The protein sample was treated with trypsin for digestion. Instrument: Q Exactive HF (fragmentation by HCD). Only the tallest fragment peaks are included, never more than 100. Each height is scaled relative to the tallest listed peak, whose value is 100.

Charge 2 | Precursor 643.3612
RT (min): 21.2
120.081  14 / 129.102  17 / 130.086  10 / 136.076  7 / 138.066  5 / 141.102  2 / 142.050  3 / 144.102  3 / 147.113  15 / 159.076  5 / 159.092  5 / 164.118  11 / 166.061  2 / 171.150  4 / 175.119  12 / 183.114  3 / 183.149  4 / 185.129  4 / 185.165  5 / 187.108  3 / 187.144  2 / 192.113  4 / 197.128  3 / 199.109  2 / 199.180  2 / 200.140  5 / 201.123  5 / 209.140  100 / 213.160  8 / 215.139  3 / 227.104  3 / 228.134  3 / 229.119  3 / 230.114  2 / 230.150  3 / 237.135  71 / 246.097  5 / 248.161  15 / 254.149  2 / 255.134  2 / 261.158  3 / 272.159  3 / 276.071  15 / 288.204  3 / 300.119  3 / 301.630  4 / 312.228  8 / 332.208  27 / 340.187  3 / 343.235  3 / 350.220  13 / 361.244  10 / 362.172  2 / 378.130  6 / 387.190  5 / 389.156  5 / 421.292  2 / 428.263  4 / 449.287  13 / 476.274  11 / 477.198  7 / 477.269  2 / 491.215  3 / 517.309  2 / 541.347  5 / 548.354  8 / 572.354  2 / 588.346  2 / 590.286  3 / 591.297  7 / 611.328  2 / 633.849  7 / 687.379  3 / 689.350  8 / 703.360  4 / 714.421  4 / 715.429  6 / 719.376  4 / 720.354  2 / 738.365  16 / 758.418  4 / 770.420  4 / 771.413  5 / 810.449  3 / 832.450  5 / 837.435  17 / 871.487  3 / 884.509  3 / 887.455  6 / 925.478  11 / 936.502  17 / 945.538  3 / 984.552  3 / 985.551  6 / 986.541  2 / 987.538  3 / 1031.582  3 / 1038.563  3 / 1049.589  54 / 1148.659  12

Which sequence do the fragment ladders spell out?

The precursor's neutral mass is 1284.708 Da, given m/z 643.3612 and charge 2+.

y-ion ladder, read starting at the C-terminus, from H2O plus a proton (19.018):
y1 147.113: +128.095 = K
y2 248.161: +101.048 = T
y3 361.244: +113.083 = L/I
y4 476.274: +115.030 = D
y5 591.297: +115.023 = D
y6 738.365: +147.068 = F
y7 837.435: +99.070 = V
y8 936.502: +99.067 = V
y9 1049.589: +113.087 = L/I
y10 1148.659: +99.070 = V
From the last y ion to the whole peptide (MH+): 137.06 = H

Reading the b ions from the N-terminus, with a proton (1.007) as the start:
b2 237.135: +236.128 = a gap (could be H + V, in either order)
b3 350.220: +113.085 = L/I
b4 449.287: +99.067 = V
b5 548.354: +99.067 = V
b7 810.449: +262.095 = a gap (could be D + F, or M + M, in either order)
b8 925.478: +115.029 = D
b9 1038.563: +113.085 = L/I
Remainder from the last b ion to MH+ minus water: 229.14 = a gap (could be K + T, in either order)

The spectrum matches HVLVVFDDLTK, whose calculated mass is 1284.708 Da. These steps cannot tell L from I.

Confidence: firm
Peak annotations:
120.081,immonium F
129.102,y1-H2O+
130.086,y1-NH3+
147.113,y1+
185.165,int. VL-CO
187.144,int. LT-CO
197.128,int. LT-H2O
201.123,int. DL-CO
209.140,a2+
213.160,int. VL
215.139,int. LT
229.119,int. DL
230.150,y2-H2O+
237.135,b2+
248.161,y2+
312.228,int. VLV
332.208,b3-H2O+
343.235,y3-H2O+
350.220,b3+
361.244,y3+
362.172,int. VFD
378.130,int. FDD
421.292,a4+
449.287,b4+
476.274,y4+
477.198,int. VFDD
491.215,int. FDDL
548.354,b5+
591.297,y5+
720.354,y6-H2O+
738.365,y6+
810.449,b7+
837.435,y7+
925.478,b8+
936.502,y8+
1031.582,y9-H2O+
1038.563,b9+
1049.589,y9+
1148.659,y10+